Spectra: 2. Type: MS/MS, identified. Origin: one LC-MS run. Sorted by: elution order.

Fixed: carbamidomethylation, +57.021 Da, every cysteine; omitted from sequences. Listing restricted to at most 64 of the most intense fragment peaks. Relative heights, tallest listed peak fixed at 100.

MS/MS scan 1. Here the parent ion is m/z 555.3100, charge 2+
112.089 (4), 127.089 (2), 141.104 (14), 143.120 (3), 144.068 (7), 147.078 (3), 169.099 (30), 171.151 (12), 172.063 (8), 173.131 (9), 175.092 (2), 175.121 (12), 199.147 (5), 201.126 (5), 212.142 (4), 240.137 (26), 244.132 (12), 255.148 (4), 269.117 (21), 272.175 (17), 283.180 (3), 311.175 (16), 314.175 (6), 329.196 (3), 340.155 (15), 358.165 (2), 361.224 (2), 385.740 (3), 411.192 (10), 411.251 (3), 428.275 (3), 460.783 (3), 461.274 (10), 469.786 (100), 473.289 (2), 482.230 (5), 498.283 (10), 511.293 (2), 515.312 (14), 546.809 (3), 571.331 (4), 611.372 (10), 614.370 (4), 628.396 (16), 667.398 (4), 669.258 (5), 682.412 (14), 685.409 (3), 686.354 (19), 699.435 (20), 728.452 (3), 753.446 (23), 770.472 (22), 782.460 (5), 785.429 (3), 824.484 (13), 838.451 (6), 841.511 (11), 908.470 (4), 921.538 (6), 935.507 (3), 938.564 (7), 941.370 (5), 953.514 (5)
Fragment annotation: 175.12 -> y(1)+ +R | 272.18 -> y(2)+ +P | 428.28 -> y(3)+ +R | 515.31 -> y(4)+ +S | 628.40 -> y(5)+ +I | 699.44 -> y(6)+ +A | 770.47 -> y(7)+ +A | 385.74 -> y(7)++ | 841.51 -> y(8)+ +A | 938.56 -> y(9)+ +P | 469.79 -> y(9)++ | 172.06 -> b(1)+ +[Acetyl]-E | 269.12 -> b(2)+ +P | 340.16 -> b(3)+ +A | 411.19 -> b(4)+ +A | 482.23 -> b(5)+ +A | 838.45 -> b(8)+ +ISR | 935.51 -> b(9)+ +P | 255.15 -> y(2)-NH3+ | 411.25 -> y(3)-NH3+ | 498.28 -> y(4)-NH3+ | 611.37 -> y(5)-NH3+ | 682.41 -> y(6)-NH3+ | 753.45 -> y(7)-NH3+ | 824.48 -> y(8)-NH3+ | 921.54 -> y(9)-NH3+ | 460.78 -> y(9)-H2O++ | 461.27 -> y(9)-NH3++ | 144.07 -> a(1)+ | 141.10 -> internal PA-CO | 169.10 -> internal PA | 173.13 -> internal IS-CO | 201.13 -> internal IS | 240.14 -> internal PAA | 311.18 -> internal PAAA | 511.29 -> internal PAAAIS | 112.09 -> immonium R-NH3
What it could be: {"[Acetyl]-EPAAAISRPR": "confident, 99%"}
Molecular formula: C47H80N16O15 | Intensity explained: 80% | Bonds covered: 9 of 9 | Organism: Homo sapiens | Neutral mass: 1108.605 Da

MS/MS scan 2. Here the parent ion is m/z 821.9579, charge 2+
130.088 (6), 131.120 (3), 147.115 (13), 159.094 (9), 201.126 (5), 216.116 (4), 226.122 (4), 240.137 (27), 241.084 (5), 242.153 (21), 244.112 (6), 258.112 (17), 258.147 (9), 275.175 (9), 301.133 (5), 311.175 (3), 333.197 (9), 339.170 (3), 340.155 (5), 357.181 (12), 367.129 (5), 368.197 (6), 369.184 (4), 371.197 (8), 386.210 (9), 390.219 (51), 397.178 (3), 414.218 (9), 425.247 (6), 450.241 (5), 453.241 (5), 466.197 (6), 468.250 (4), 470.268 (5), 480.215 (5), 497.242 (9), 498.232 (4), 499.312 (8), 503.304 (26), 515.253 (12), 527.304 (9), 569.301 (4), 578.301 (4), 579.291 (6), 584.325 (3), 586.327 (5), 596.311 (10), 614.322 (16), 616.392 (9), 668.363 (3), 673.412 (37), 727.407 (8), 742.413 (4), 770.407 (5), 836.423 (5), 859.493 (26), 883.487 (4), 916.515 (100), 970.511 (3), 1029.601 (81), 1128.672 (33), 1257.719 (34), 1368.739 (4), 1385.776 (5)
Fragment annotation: 147.12 -> y(1)+ +K | 333.20 -> y(2)+ +W | 390.22 -> y(3)+ +G | 503.30 -> y(4)+ +I | 616.39 -> y(5)+ +L | 673.41 -> y(6)+ +G | 859.49 -> y(7)+ +W | 916.52 -> y(8)+ +G | 1029.60 -> y(9)+ +I | 1128.67 -> y(10)+ +V | 1257.72 -> y(11)+ +E | 1385.78 -> y(12)+ +Q | 258.15 -> b(3)+ +GSL | 386.21 -> b(4)+ +Q | 515.25 -> b(5)+ +E | 614.32 -> b(6)+ +V | 727.41 -> b(7)+ +I | 970.51 -> b(9)+ +GW | 130.09 -> y(1)-NH3+ | 1368.74 -> y(12)-NH3+ | 240.14 -> b(3)-H2O+ | 368.20 -> b(4)-H2O+ | 369.18 -> b(4)-NH3+ | 497.24 -> b(5)-H2O+ | 596.31 -> b(6)-H2O+ | 586.33 -> a(6)+ | 201.13 -> internal SL | 216.12 -> internal GW-CO | 242.15 -> internal LQ | 244.11 -> internal GW | 258.11 -> internal QE | 301.13 -> internal GWG | 339.17 -> internal QEV-H2O | 357.18 -> internal QEV | 371.20 -> internal LQE | 414.22 -> internal IGWG | 470.27 -> internal LQEV | 159.09 -> immonium W
What it could be: {"GSLQEVIGWGLIGWK": "confident, 99%"}
Molecular formula: C78H119N19O20 | Intensity explained: 84% | Bonds covered: 12 of 14 | Organism: Homo sapiens | Neutral mass: 1641.901 Da

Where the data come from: The sample under study is from Homo sapiens. The peptides come from proteins digested with trypsin. Which fragmentation method? HCD.